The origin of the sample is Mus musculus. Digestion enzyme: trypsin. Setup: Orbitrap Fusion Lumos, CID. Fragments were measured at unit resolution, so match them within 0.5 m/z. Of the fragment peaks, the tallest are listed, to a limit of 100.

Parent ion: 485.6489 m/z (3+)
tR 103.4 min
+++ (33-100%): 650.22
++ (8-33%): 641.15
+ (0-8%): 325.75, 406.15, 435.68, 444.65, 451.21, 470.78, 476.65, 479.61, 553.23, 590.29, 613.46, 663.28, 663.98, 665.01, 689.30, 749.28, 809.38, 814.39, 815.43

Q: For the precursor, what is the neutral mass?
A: In daltons, 1453.925, from (m/z − 1.00728) × 3.

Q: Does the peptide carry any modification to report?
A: Yes. Mods: a TMTpro tag on the N-terminus and a TMTpro tag on K6.

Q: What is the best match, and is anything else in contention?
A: {"[TMTpro]-TFPVVK[TMTpro]R": "fairly confident"}

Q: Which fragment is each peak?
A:
b2: 553.23
b6²⁺: 641.15
b3: 650.22

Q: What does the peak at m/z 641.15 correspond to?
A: At m/z 641.15: b6²⁺, corresponding to the first 6 residues (TFPVVK), charge 2+.

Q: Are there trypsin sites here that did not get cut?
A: 1, located after K6.

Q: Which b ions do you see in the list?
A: b2, b3 and b6.